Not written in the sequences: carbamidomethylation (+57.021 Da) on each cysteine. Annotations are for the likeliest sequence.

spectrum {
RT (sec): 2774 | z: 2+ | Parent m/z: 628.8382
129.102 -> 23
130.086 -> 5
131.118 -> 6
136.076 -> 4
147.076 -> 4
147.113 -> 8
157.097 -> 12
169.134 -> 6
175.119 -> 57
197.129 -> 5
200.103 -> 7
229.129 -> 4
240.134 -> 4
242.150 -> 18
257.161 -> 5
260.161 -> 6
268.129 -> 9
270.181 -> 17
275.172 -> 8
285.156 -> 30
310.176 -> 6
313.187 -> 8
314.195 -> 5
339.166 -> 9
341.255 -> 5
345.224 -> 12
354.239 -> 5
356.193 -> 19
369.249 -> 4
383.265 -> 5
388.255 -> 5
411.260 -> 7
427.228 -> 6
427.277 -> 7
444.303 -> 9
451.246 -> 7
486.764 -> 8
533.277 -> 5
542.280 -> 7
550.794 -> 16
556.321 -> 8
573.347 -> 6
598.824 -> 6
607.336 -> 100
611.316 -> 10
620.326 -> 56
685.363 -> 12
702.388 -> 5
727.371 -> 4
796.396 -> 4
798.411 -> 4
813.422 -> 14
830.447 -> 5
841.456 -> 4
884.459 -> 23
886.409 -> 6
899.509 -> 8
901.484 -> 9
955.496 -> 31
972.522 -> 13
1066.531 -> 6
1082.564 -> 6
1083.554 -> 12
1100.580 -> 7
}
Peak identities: a1 129.102, b1 157.097, y1 175.119, int. QA 200.103, a2 257.161, b2-17 268.129, b2 285.156, y2-17 314.195, b3-17 339.166, b3 356.193, b4 427.228, y3-17 427.277, y3 444.303, y7^2 451.246, y8^2 486.764, y9-17^2 542.280, y9^2 550.794, y4-17 556.321, y4 573.347, precursor-17^2 620.326, y5-17 685.363, y5 702.388, y6-17 813.422, y6 830.447, y7-17 884.459, y7 901.484, y8-17 955.496, y8 972.522, b9 1082.564, y9-17 1083.554, y9 1100.580
Candidate peptides:
* (+43.01)-LQAAQEELRR | 0.99
PTMs: carbamylation on the N-terminus
Formula: C51H89N19O18
Theoretical neutral mass: 1255.6633 Da
Intensity explained: 59%
Bond coverage: 8 of 9
Residues whose order the peaks leave open: L8-R9

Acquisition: The sample analysed here came from Homo sapiens. The sample: clinical group: histologically normal; time: adult; material: CD4+ T cells; extract: basic reversed-phase peptide fractionation; method: basic reversed-phase fractionation, LTQ Orbitrap Elite; fraction: 21. The digest was prepared with trypsin. Dissociation method: HCD.